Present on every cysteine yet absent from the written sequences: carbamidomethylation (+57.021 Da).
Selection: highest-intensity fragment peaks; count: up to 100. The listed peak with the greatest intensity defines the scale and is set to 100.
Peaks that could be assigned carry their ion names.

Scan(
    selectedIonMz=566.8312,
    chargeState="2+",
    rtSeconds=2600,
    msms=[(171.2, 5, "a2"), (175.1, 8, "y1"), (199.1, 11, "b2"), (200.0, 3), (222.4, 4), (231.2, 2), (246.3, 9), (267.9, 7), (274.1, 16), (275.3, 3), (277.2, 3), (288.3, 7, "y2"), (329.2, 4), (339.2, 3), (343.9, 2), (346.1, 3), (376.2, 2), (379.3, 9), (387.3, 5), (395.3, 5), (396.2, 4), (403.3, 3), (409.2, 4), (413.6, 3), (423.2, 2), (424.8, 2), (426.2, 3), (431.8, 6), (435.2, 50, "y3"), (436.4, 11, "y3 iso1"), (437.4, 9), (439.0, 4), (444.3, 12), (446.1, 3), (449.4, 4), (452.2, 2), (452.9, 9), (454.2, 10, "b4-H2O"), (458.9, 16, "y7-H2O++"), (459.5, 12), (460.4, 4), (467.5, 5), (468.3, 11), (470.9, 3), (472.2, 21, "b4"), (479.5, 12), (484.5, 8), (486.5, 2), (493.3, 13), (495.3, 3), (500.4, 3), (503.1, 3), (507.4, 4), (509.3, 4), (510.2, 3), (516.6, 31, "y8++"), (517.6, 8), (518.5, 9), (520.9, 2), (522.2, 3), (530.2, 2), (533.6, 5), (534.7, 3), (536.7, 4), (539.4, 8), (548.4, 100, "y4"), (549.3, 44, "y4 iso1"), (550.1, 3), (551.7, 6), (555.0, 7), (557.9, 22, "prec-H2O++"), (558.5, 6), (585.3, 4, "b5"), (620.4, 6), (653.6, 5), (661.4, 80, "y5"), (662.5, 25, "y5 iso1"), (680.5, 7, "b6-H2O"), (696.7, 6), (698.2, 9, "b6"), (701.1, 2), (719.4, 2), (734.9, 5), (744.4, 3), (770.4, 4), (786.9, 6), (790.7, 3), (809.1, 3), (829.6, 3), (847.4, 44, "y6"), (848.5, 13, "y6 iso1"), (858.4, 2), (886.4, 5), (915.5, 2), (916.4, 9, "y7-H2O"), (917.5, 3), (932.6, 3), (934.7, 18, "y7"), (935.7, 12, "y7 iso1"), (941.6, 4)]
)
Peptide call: TPSWLIFLR
Match probability: 99%
Formula: C56H85N13O12
Theoretical neutral mass: 1131.6441 Da
Precursor error: +3.3 ppm
Matched intensity: 60%
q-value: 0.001

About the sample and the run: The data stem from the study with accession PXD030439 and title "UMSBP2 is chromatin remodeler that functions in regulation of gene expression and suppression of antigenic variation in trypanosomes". The sample analysed here came from Trypanosoma brucei. Recorded for this sample: material: cell lysate; treatment: affinity pull-down with TbUMSBP2 bait; extract: high-salt eluate, SDS-PAGE gel band, tryptic digest. The protease used was trypsin. Instrument and fragmentation method: LTQ Orbitrap, CID. Fragment masses are of low resolution, good to about 0.5 m/z.